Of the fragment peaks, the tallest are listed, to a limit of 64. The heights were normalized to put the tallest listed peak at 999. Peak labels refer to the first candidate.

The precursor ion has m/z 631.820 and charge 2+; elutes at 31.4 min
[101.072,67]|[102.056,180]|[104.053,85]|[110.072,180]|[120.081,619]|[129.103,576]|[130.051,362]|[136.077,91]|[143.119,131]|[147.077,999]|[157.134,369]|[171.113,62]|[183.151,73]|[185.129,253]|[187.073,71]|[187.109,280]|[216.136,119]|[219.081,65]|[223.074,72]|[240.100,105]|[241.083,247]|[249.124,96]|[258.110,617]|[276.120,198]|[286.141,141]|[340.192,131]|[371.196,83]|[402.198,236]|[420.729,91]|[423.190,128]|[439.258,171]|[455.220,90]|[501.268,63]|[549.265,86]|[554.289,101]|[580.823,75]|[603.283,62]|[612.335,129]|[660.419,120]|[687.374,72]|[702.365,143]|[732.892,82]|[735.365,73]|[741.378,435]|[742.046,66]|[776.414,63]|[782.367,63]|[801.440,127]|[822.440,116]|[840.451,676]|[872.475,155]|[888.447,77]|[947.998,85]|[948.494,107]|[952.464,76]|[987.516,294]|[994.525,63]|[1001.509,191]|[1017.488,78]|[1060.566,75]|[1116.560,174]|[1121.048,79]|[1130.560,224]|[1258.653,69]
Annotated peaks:
y(1)+ +Q	147.077
y(2)+ +E	276.120
y(3)+ +F	423.190
b(4)+	402.198
b(6)+ +PL	612.335
b(7)+ +E	741.378
b(7)++	371.196
b(8)+ +V	840.451
b(8)++	420.729
b(9)+ +F	987.516
b(10)+ +E	1116.560
y(1)-NH3+	130.051
y(2)-H2O+	258.110
b(8)-H2O+	822.440
int(PLEV)	439.258
imm. Q	101.072
imm. E	102.056
imm. F	120.081
Suggested sequence: TGKDPLEVFEQ
Match confidence: 99%
Mods: none | Elemental formula: C56H87N13O20 | Calculated monoisotopic mass: 1261.6190 Da | Share of listed intensity explained: 49% | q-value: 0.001 | Protein: Small ribosomal subunit protein uS7 (rpsG, A0A1M6LYQ8) | Residues: 54-64 | Cleavage: one end was not made by the enzyme

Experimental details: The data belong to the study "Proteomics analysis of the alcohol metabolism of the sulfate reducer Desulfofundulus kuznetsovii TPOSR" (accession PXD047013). Source organism: Desulfofundulus sp. TPOSR. Experimental condition: strain: TPOSR (DSM 110707); genome: GCF_011393055.1; material: cells; treatment: methanol (20 mM) as electron donor; time: mid-exponential phase. Proteins were cut into peptides with trypsin. Acquired on Orbitrap Exploris 480 with HCD.